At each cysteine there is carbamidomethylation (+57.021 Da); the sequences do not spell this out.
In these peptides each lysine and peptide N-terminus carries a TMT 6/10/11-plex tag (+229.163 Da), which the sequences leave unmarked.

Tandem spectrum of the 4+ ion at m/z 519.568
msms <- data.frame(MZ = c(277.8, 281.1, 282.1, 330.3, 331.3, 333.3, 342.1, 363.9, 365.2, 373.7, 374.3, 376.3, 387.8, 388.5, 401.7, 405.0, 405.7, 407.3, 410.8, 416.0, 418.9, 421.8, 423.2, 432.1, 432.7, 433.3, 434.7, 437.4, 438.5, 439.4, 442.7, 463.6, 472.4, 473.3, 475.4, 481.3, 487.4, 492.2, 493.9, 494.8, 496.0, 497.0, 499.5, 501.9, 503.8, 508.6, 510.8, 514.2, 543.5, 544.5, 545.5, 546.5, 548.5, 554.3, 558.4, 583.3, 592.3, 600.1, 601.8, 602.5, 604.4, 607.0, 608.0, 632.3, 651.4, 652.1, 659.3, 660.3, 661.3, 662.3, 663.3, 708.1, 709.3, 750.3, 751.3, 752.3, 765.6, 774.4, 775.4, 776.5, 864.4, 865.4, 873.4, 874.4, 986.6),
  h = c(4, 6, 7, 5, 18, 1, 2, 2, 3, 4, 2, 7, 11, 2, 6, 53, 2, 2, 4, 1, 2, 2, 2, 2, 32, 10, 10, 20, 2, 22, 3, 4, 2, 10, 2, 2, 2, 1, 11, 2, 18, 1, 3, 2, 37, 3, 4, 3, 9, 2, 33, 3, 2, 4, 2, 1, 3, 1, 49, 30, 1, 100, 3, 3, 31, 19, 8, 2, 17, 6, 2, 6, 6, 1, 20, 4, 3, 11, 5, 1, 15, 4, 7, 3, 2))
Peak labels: 376.3 [y1 +K], 433.3 [y2 +G], 439.4 [y6++], 496.0 [y7++ +L], 545.5 [y8++ +V], 601.8 [y9++ +I], 651.4 [y10++ +V], 434.7 [y10+++], 708.1 [y11++ +I], 514.2 [b3 +LGN], 661.3 [b4 +M(ox)], 774.4 [b5 +I], 387.8 [b5++], 873.4 [b6 +V], 437.4 [b6++], 493.9 [b7++ +I], 543.5 [b8++ +V], 765.6 [b12++], 331.3 [y7+++ or b4++], 662.3 [b4 iso1], 775.4 [b5 iso1], 874.4 [b6 iso1]
Assignment: LGNM(ox)IVIVLGHHLGK, near certain
Chemical formula: C89[13C]8H165N23[15N]2O22S | Calculated mass: 2074.2491 Da | Matched intensity: 40% | Bond coverage: 10 of 14 | Order not fixed by the main ion series: L1-N3, G10-H12

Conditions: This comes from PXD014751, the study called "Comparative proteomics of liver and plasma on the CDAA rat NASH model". Source organism: Rattus norvegicus. Experimental condition: strain: Han Wistar (RjHan:WI); time: 12 weeks on diet; diet: CDAA and CSAA animals mixed in one TMT plex. The digesting enzyme was trypsin. Spectra were recorded on Orbitrap Fusion Lumos using CID fragmentation. Fragments were measured at unit resolution, so match them within 0.5 m/z.